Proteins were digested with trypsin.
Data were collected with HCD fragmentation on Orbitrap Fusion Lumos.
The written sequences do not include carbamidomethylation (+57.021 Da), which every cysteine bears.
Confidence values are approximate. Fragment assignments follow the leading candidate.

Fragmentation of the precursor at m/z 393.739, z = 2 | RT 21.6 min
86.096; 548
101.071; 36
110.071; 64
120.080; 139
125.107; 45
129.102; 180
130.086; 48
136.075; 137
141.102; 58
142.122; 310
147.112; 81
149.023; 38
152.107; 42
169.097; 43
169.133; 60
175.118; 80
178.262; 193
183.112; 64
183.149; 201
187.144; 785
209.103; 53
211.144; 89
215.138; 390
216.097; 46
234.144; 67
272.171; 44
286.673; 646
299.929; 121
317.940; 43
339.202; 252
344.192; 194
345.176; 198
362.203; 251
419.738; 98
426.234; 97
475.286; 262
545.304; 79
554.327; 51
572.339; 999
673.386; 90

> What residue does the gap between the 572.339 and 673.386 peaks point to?
The distance between the peaks is 101.047, which fits the residue mass of threonine (T), 101.048.

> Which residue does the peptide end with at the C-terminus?
Lysine, K.

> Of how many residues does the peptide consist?
Peptide length = 7 residues.

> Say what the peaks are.
147.112 is y1 +K, 234.144 is y2 +S, 362.203 is y3 +Q, 475.286 is y4 +I, 572.339 is y5 +P, 286.673 is y5++, 673.386 is y6 +T, 215.138 is b2 +IT, 129.102 is y1-H2O, 130.086 is y1-NH3, 344.192 is y3-H2O, 345.176 is y3-NH3, 554.327 is y5-H2O, 187.144 is a2, 183.149 is int PI-CO, 211.144 is int PI, 216.097 is int QS, 339.202 is int PIQ, 426.234 is int PIQS, 86.096 is imm(L/I), 101.071 is imm(Q)

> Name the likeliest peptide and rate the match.
* ITPIQSK (confidence 99%)

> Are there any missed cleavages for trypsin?
Missed sites: 0.

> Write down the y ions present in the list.
y1, y2, y3, y4, y5 and y6.

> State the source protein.
Adenylate kinase 4, mitochondrial (AK4, A0A096NDR4, Papio anubis), residues 214 to 220 (not unique: other genes encoding it, 1).